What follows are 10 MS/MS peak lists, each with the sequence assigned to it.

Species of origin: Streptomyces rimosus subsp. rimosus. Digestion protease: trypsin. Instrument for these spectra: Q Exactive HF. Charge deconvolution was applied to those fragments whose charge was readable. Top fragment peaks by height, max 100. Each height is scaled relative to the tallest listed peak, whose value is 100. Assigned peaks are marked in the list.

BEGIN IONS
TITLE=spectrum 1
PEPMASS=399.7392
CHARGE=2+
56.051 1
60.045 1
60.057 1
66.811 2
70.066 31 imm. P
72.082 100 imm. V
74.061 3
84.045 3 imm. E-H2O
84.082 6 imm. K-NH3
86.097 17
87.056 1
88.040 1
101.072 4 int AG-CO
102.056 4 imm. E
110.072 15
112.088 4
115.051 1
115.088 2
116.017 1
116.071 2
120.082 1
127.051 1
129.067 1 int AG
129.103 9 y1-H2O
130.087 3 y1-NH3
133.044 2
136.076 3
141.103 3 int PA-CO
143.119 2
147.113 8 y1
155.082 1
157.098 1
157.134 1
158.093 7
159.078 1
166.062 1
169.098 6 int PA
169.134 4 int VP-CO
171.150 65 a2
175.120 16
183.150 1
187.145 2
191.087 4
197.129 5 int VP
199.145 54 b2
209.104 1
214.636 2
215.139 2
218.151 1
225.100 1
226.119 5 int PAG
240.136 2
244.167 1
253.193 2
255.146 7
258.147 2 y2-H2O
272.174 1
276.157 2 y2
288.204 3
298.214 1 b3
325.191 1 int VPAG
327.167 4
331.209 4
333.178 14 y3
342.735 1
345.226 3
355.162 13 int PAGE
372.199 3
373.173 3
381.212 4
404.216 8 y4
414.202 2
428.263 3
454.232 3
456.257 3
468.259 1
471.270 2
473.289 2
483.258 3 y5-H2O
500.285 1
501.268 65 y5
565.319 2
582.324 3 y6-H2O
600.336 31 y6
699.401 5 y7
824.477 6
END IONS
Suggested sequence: VVVPAGEK
Probability correct: 99%
Calculated mass: 797.4647 Da
Precursor mass error: -1.1 ppm
Matched intensity: 73%

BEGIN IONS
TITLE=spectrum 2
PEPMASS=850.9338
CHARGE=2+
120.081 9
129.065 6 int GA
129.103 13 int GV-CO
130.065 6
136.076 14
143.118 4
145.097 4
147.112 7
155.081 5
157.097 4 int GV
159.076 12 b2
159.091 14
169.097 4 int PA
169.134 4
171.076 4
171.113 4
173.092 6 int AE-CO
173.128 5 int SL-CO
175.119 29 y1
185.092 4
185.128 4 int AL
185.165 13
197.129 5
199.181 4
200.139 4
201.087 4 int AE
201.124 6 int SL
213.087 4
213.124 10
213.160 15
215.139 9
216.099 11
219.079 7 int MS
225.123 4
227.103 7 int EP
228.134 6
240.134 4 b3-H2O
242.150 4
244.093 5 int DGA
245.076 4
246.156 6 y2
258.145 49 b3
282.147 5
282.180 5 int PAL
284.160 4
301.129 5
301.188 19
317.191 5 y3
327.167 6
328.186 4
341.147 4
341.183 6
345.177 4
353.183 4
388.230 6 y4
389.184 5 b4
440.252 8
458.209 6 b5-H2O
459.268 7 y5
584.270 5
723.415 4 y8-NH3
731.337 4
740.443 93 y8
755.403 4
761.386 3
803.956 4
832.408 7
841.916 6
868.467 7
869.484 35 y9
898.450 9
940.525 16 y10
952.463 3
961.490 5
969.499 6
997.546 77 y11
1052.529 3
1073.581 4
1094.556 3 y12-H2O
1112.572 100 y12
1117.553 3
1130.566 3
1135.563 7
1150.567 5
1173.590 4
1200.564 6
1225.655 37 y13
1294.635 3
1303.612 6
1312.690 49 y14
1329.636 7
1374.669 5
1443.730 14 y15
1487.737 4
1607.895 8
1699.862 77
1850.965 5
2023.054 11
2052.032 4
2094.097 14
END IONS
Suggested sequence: TGVMSLDGAEPALAAAAR
Probability correct: 99%
Calculated mass: 1699.8563 Da
Precursor mass error: -1.9 ppm
Matched intensity: 57%

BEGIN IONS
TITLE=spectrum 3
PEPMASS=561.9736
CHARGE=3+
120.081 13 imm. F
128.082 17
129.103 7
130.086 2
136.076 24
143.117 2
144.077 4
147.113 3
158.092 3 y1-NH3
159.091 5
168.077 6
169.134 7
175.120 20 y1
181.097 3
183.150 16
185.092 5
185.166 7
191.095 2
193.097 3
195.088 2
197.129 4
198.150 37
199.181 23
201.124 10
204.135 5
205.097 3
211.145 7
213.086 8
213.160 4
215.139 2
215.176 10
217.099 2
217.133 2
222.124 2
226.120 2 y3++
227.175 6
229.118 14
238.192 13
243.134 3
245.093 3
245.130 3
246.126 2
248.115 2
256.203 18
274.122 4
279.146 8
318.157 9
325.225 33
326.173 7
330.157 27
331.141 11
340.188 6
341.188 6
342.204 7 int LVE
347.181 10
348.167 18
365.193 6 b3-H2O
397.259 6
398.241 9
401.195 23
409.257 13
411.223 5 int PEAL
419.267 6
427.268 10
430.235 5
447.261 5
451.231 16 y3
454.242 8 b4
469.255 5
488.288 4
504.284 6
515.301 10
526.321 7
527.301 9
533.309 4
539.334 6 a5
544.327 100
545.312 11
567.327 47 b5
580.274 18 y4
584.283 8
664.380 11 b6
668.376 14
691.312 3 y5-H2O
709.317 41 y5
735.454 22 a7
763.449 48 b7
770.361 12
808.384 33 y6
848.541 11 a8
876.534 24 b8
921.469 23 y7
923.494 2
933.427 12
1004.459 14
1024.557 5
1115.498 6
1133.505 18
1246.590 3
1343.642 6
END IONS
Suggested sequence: RPEALPVLVEEFER
Probability correct: 99%
Calculated mass: 1682.8992 Da
Precursor mass error: -0.1 ppm
Matched intensity: 32%

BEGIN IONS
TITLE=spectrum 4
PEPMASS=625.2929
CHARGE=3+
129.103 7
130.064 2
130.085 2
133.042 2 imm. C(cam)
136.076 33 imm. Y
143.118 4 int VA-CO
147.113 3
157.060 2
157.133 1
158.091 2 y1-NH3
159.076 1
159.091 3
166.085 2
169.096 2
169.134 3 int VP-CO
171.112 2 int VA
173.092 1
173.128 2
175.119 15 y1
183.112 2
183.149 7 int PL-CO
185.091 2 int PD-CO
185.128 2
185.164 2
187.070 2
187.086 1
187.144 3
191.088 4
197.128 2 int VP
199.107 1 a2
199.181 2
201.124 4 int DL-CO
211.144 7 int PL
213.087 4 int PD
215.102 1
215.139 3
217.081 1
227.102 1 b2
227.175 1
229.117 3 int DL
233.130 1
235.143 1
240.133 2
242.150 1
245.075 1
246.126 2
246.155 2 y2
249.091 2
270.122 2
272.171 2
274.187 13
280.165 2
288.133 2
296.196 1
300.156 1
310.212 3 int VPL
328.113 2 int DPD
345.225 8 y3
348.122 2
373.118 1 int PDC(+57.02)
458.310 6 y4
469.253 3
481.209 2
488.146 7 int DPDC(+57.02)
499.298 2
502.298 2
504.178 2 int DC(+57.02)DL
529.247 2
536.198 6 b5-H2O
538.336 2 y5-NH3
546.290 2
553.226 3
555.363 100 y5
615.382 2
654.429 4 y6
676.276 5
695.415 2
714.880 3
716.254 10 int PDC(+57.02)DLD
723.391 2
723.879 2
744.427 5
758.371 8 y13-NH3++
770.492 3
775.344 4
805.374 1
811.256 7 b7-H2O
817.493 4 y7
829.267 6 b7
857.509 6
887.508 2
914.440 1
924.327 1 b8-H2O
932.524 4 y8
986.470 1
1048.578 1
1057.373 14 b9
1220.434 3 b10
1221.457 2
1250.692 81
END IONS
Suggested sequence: EPDPDC(+57.02)DLDYVPLVAR
Probability correct: 99%
Calculated mass: 1872.8564 Da
Precursor mass error: +0.3 ppm
Matched intensity: 56%

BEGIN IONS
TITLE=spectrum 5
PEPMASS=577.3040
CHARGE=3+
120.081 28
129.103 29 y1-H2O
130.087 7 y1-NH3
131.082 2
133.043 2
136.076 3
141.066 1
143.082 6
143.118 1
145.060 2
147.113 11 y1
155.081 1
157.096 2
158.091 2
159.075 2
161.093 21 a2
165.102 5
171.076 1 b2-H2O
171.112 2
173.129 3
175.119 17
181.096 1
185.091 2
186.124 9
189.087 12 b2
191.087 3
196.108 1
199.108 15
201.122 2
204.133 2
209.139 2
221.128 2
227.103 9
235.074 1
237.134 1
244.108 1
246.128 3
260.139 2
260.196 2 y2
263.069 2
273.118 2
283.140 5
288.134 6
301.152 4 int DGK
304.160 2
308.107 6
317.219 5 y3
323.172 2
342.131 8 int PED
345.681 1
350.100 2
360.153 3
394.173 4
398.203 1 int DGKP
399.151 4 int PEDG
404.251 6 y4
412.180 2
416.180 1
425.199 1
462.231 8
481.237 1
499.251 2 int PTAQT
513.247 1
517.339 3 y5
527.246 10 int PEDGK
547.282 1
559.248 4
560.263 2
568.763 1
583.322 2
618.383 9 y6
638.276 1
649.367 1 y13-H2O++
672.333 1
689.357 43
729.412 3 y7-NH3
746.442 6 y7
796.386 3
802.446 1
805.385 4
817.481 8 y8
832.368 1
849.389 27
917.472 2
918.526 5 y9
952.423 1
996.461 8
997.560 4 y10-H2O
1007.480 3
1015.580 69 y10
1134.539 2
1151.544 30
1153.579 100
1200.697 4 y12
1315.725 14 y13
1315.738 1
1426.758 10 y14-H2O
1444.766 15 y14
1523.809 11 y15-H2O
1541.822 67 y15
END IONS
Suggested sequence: TSPEDGKPTAQTLSGLK
Probability correct: 99%
Calculated mass: 1728.8894 Da
Precursor mass error: +0.4 ppm
Matched intensity: 45%

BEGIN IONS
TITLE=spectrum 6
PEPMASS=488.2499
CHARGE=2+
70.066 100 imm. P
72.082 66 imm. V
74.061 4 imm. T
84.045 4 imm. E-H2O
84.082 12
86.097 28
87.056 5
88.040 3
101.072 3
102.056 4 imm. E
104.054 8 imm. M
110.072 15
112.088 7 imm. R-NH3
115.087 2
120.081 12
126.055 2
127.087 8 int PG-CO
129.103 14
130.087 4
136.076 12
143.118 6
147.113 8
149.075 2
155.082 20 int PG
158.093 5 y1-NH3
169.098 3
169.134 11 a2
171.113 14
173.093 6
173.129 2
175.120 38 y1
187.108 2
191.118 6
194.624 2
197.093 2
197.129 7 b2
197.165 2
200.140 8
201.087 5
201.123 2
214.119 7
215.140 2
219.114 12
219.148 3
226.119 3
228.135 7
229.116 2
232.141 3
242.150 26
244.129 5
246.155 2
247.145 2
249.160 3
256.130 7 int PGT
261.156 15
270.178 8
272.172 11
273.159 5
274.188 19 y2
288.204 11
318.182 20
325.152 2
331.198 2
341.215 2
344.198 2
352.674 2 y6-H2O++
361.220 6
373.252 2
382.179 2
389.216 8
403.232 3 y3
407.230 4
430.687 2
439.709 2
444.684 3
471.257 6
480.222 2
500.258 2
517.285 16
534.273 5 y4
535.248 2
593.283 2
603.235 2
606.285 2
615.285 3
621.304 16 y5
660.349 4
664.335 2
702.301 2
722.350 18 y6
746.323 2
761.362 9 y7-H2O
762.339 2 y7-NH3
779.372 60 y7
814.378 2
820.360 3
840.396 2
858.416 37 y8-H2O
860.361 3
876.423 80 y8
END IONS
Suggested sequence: VPGTSMEVR
Probability correct: 99%
Calculated mass: 974.4855 Da
Precursor mass error: -0.3 ppm
Matched intensity: 56%

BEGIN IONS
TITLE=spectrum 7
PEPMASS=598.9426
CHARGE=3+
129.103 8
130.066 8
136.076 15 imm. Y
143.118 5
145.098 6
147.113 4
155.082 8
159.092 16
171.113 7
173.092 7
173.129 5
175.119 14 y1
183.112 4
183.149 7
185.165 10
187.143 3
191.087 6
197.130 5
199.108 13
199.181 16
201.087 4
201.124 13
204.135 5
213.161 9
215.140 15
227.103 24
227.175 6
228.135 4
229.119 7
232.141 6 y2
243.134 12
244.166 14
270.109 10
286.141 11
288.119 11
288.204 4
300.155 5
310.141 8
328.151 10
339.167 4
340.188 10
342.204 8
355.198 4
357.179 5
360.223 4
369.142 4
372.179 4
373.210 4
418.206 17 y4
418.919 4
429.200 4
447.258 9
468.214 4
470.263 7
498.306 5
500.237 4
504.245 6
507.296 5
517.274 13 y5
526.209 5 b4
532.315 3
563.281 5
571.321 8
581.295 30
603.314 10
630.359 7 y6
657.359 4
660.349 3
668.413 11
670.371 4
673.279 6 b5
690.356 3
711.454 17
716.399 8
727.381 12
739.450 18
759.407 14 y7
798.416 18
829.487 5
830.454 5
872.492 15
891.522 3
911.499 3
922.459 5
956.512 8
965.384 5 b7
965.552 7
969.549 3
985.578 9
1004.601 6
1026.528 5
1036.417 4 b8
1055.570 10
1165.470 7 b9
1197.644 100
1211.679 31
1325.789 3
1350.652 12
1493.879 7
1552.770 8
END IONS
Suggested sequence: DHLC(+57.02)FYEAELVGEGR
Probability correct: 90%
Calculated mass: 1793.8043 Da
Precursor mass error: +0.9 ppm
Matched intensity: 12%

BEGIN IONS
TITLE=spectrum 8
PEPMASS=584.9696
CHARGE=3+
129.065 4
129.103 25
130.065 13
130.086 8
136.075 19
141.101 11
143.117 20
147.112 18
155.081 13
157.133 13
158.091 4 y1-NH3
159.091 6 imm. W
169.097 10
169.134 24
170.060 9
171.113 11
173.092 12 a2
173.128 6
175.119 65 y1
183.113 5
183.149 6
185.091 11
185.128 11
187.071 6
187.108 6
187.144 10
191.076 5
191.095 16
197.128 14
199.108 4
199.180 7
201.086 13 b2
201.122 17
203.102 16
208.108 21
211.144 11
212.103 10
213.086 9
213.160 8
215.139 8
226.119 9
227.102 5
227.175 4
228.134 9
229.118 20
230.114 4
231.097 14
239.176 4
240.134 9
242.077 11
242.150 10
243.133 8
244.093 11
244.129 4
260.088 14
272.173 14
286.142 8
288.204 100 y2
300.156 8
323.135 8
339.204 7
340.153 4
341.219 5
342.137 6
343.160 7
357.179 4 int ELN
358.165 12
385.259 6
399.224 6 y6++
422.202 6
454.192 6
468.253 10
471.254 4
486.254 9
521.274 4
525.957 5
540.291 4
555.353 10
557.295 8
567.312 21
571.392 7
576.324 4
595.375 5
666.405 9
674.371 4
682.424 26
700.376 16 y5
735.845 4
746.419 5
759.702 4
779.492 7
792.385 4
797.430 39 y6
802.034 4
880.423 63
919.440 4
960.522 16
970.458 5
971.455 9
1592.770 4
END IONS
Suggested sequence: AELNALQTDPPEWLR
Probability correct: 90%
Calculated mass: 1751.8842 Da
Precursor mass error: +1.6 ppm
Matched intensity: 23%

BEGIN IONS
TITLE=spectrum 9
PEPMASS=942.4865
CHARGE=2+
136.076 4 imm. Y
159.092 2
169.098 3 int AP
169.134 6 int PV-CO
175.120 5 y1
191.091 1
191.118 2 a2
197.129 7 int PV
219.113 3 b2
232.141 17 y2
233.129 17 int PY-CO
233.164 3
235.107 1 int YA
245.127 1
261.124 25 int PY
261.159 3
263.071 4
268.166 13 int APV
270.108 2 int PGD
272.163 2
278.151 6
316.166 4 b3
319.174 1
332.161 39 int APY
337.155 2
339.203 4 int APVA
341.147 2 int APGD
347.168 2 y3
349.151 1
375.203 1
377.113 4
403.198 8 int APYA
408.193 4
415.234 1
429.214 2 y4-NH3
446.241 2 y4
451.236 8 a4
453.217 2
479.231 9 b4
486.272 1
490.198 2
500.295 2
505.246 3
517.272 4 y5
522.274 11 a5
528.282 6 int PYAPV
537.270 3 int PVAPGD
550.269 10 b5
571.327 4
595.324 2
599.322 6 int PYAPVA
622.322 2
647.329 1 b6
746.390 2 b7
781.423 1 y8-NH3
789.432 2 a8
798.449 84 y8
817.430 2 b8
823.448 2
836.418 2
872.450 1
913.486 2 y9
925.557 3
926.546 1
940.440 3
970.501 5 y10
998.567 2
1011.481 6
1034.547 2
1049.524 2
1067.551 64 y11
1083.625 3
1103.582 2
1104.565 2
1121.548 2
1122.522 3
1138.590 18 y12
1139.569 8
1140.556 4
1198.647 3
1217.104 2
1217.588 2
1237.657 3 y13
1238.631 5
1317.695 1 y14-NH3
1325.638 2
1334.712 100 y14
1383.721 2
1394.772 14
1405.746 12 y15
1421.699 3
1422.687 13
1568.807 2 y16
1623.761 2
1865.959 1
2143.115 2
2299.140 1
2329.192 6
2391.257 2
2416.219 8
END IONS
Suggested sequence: FAPYAPVAPGDPALAVDGR
Probability correct: 99%
Calculated mass: 1882.9577 Da
Precursor mass error: +0.4 ppm
Matched intensity: 75%

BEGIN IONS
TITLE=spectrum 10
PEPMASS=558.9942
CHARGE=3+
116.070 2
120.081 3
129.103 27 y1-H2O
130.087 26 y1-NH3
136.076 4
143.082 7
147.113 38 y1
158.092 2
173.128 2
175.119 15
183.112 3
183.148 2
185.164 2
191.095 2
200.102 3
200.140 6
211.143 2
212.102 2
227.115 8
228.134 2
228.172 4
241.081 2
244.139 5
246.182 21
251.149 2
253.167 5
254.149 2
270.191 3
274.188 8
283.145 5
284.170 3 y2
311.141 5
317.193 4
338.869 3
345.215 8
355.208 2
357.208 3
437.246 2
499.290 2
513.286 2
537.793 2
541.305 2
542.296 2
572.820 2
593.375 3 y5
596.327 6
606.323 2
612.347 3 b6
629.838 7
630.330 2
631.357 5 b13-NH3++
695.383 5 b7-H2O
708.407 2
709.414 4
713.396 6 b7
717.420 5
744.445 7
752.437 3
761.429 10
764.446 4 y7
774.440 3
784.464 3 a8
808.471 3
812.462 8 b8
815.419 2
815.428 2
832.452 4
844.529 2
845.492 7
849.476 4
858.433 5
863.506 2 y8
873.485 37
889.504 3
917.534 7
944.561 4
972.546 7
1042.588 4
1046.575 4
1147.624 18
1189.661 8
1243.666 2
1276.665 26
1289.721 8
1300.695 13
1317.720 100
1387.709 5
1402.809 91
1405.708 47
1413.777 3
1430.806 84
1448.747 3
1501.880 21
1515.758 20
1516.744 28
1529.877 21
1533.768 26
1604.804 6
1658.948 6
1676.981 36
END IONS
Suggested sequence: GTSRPITVVGNPVLHK
Probability correct: 90%
Calculated mass: 1673.9577 Da
Precursor mass error: +1.8 ppm
Matched intensity: 13%